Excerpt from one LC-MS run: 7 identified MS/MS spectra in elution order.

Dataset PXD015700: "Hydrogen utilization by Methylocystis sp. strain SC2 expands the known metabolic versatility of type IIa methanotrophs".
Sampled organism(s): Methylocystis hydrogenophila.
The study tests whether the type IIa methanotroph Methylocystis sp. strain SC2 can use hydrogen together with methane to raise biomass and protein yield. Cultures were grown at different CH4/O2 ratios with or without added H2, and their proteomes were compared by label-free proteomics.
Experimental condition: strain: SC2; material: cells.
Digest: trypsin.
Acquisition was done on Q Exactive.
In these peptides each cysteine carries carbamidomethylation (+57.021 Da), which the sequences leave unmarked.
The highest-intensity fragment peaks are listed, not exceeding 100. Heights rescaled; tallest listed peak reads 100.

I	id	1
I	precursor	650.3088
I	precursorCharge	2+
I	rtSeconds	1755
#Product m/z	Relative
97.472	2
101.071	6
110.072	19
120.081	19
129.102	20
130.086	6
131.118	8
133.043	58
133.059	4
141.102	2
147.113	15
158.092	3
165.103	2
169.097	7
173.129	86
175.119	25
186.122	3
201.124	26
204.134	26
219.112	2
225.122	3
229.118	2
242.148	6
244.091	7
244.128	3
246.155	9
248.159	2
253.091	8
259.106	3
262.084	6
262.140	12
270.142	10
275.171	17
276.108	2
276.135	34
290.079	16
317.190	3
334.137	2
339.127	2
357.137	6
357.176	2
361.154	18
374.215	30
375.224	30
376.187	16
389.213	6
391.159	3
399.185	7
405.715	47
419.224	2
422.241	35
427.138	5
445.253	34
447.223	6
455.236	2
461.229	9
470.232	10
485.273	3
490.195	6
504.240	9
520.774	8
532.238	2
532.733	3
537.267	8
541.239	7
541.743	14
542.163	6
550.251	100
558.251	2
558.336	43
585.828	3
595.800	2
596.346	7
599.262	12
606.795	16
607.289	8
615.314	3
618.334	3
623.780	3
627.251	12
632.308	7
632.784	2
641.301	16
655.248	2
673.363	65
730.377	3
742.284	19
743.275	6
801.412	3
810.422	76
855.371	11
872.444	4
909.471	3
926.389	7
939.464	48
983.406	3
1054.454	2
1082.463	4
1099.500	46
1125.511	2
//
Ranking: {"SLCEHDLAGAAR": 0.99}
Formula: C52H86N18O19S | Explained intensity: 68% | Protein: Phosphoglycerate kinase (pgk, A0A3G8M6X9)
Peaks accounted for:
550.25	y10^2+
173.13	a2
810.42	y8
673.36	y7
133.04	C(cam) immonium
939.46	y9
405.72	y8^2+
1099.50	y10
558.34	y6
445.25	y5
374.22	y4
201.12	b2
175.12	y1
110.07	H immonium
742.28	b6
361.15	b3
641.30	precursor-H2O^2+
606.80	y11^2+
290.08	int. CE
541.74	y10-NH3^2+
599.26	a5
627.25	b5
855.37	b7
470.23	y9^2+
461.23	y9-H2O^2+
246.16	y2
253.09	int. HD
541.24	y10-H2O^2+
262.08	int. CE-CO
242.15	int. LAG
542.16	int. CEHD
490.20	b4
427.14	int. CEH
1082.46	y10-NH3
317.19	y3
158.09	y1-NH3
1125.51	b11
1054.45	b10
357.18	int. DLAG
229.12	int. DL

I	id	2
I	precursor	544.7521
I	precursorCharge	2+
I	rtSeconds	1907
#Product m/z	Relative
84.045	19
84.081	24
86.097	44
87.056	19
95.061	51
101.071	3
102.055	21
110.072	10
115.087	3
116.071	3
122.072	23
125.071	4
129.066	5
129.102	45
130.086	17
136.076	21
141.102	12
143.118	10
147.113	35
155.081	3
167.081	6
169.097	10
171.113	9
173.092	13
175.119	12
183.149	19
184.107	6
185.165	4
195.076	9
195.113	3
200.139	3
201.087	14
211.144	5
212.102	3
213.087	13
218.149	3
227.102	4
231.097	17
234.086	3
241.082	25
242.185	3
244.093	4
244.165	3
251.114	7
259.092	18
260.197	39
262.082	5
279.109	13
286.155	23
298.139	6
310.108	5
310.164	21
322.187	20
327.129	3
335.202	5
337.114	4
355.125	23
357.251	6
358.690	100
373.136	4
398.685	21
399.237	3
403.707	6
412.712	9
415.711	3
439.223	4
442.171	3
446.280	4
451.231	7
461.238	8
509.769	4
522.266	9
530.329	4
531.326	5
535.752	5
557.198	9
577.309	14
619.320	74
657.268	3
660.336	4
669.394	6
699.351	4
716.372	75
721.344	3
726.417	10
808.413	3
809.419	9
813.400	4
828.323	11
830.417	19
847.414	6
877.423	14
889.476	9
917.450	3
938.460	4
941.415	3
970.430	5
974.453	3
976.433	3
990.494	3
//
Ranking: {"EENPPAEFR": 0.99}
Formula: C47H69N13O17 | Explained intensity: 40%
Peaks accounted for:
358.69	y6^2+
716.37	y6
619.32	y5
241.08	b2-H2O
355.13	b3-H2O
310.16	y5^2+
102.06	a1
322.19	y2
84.05	E-H2O immonium
87.06	N immonium
830.42	y7
259.09	b2
231.10	a2
175.12	y1
522.27	y4
451.23	y3
298.14	int. PAE
535.75	precursor-H2O^2+
373.14	b3
699.35	y6-NH3
415.71	y7^2+
Likely interfering peptide: AEYGPSQPLK (2+, m/z 545.28): y1 147.11, b2 201.09, y2 260.20, y3 357.25, y6 669.39, y7 726.42, y8 889.48

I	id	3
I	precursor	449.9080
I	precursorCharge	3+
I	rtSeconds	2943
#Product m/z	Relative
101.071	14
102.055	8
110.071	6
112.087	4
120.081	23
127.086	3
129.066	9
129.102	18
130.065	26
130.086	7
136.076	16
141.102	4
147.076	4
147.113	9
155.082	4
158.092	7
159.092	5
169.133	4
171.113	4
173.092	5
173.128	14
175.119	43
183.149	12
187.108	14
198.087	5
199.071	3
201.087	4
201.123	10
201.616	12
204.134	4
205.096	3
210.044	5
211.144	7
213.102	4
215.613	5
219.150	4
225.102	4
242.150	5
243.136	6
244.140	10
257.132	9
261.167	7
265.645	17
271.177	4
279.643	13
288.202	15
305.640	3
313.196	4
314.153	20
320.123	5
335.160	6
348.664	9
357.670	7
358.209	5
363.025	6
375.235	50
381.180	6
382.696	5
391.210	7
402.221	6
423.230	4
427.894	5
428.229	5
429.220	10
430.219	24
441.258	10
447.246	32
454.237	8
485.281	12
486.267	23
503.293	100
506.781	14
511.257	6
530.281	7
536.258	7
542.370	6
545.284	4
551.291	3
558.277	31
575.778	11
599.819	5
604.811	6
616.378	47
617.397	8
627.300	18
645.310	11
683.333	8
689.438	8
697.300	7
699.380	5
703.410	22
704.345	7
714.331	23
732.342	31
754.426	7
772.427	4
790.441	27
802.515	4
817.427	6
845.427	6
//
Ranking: {"RSWQSSLQSIR": 0.99}
Formula: C57H94N20O18 | Explained intensity: 56% | Protein: Uncharacterized protein (EHO51_17780, A0A3G8M8U9)
Peaks accounted for:
503.29	y4
375.24	y3
616.38	y5
175.12	y1
732.34	b6
558.28	b4
790.44	y7
430.22	b3
486.27	y4-NH3
714.33	b6-H2O
703.41	y6
314.15	b5-H2O^2+
627.30	b5-H2O
288.20	y2
173.13	int. SL-CO
101.07	Q immonium
279.64	b4^2+
485.28	y4-H2O
645.31	b5
201.12	int. SL
244.14	b2
158.09	y1-NH3
530.28	a4
357.67	b6-H2O^2+
704.35	a6
402.22	a3
817.43	a7
845.43	b7
242.15	int. LQ
159.09	W immonium
358.21	y3-NH3
215.61	b3^2+
271.18	y2-NH3
112.09	R-NH3 immonium
772.43	y7-H2O

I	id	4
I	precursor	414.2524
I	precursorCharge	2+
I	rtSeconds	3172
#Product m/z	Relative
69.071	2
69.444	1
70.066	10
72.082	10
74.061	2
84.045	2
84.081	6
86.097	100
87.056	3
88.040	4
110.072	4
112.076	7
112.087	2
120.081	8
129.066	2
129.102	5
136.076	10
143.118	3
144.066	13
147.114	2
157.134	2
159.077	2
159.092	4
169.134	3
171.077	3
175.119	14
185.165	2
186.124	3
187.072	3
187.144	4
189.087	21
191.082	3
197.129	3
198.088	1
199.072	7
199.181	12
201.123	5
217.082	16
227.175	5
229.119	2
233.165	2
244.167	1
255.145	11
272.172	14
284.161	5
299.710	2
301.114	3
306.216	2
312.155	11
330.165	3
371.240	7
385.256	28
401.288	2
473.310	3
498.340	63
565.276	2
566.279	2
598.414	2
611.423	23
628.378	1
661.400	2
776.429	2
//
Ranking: {"DTIIIPR": 0.98}
Formula: C37H66N10O11 | Explained intensity: 69%
Peaks accounted for:
86.10	L/I immonium
498.34	y4
385.26	y3
611.42	y5
189.09	a2
217.08	b2
272.17	y2
175.12	y1
199.18	int. II-CO
312.16	b3-H2O
255.15	y2-NH3
70.07	P immonium
199.07	b2-H2O
227.18	int. II
88.04	a1
330.17	b3
306.22	y5^2+
74.06	T immonium
112.09	R-NH3 immonium

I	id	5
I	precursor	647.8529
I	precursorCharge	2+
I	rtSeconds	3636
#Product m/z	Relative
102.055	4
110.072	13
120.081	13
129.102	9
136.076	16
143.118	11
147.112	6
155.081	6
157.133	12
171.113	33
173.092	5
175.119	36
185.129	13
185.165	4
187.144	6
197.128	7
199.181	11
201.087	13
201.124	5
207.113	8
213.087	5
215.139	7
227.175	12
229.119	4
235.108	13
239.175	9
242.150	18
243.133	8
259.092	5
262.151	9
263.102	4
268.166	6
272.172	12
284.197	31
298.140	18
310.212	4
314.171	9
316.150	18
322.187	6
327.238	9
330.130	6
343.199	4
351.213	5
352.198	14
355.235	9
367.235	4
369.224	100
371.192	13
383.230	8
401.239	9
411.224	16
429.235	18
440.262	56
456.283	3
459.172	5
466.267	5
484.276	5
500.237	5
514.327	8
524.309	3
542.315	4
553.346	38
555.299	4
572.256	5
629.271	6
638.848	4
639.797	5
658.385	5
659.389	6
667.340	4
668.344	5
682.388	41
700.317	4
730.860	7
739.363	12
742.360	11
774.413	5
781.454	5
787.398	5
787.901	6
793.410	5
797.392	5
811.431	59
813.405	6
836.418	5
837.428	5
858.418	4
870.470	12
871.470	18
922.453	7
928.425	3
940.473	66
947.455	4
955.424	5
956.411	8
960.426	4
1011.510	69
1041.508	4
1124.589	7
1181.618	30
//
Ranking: {"IGLAEEEIAPPR": 0.99}
Formula: C57H95N15O19 | Explained intensity: 64% | Protein: Molybdopterin converting factor subunit 1 (moaD, A0A3G8M6K0)
Peaks accounted for:
369.22	y3
1011.51	y9
940.47	y8
811.43	y7
440.26	y4
682.39	y6
553.35	y5
175.12	y1
171.11	b2
284.20	b3
1181.62	y11
242.15	int. GLA
411.22	int. EIAP
352.20	y3-NH3
185.13	int. LA
201.09	int. AE
371.19	int. GLAE
272.17	y2
157.13	int. LA-CO
143.12	a2
742.36	b7
327.24	a4
355.24	b4
314.17	int. LAE
243.13	int. EI
215.14	int. EI-CO
1124.59	y10
330.13	int. AEE
484.28	b5
173.09	int. AE-CO
351.21	y3-H2O
466.27	b5-H2O
459.17	int. AEEE
837.43	b8-H2O
259.09	int. EE
638.85	precursor-H2O^2+
102.06	E immonium
456.28	a5

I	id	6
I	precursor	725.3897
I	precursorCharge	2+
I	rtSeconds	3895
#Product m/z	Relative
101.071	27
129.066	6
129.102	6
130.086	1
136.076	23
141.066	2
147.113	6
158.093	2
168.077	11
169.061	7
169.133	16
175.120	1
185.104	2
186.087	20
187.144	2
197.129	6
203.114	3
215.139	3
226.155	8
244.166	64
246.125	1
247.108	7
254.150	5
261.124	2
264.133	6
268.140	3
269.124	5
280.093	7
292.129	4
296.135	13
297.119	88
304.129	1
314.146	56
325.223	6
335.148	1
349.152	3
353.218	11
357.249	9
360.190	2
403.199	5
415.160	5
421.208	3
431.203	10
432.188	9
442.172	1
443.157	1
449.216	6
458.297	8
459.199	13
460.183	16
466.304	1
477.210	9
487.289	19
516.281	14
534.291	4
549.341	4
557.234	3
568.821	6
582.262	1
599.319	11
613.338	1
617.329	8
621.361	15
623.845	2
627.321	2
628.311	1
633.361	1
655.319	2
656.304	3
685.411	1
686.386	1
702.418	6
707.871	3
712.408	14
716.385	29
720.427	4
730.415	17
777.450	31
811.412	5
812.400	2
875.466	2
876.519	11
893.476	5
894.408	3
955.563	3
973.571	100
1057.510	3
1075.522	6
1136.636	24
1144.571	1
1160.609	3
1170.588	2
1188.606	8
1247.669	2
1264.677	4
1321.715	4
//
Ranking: {"QGQYPVGVYTLPK": 0.99}
Formula: C68H104N16O19 | Explained intensity: 83%
Peaks accounted for:
973.57	y9
297.12	b3-NH3
244.17	y2
314.15	b3
777.45	y7
716.39	precursor-H2O^2+
101.07	a1
1136.64	y10
136.08	Y immonium
186.09	b2
487.29	y9^2+
460.18	b4-NH3
169.13	int. PV-CO
621.36	y5
516.28	int. PVGVY
296.14	b3-H2O
459.20	b4-H2O
168.08	b2-H2O
353.22	int. PVGV
876.52	y8
357.25	y3
477.21	b4
617.33	int. PVGVYT
1188.61	b11-H2O
458.30	y4
226.16	y2-H2O
169.06	b2-NH3
702.42	y6-H2O
197.13	int. PV
1075.52	b10-H2O
129.10	y1-H2O
264.13	int. QY-CO
449.22	a4
568.82	y10^2+
147.11	y1
811.41	b8-H2O
254.15	int. PVG
292.13	int. QY
1321.72	y12
720.43	y6
421.21	int. GVYT
955.56	y9-H2O
215.14	int. TL
557.23	b5-NH3
349.15	int. GQY
656.30	b6-NH3
812.40	b8-NH3
623.85	y11-H2O^2+
187.14	int. TL-CO
360.19	int. YPV
1247.67	y11-NH3
158.09	a2
655.32	b6-H2O
261.12	int. YP
130.09	y1-NH3

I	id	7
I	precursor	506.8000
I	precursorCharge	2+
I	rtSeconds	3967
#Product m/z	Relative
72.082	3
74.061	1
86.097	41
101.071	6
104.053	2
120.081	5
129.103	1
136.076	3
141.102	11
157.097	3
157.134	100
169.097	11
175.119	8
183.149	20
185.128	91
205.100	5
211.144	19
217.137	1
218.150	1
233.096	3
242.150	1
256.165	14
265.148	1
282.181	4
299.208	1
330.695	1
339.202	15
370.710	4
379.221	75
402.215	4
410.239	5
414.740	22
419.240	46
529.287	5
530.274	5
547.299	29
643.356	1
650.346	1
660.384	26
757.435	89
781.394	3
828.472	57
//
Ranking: {"AIAPLQPFR": 0.99}
Formula: C48H77N13O11 | Explained intensity: 96%
Peaks accounted for:
157.13	a2
185.13	b2
757.44	y6
379.22	y6^2+
828.47	y7
419.24	y3
86.10	L/I immonium
547.30	y4
660.38	y5
414.74	y7^2+
183.15	int. PL-CO
211.14	int. PL
339.20	int. PLQ
256.17	b3
141.10	int. AP-CO
169.10	int. AP
175.12	y1
101.07	Q immonium
530.27	y4-NH3
410.24	int. APLQ
120.08	F immonium
529.29	y4-H2O
370.71	y6-NH3^2+
282.18	int. IAP
402.22	y3-NH3
242.15	int. LQ
330.70	y5^2+
643.36	y5-NH3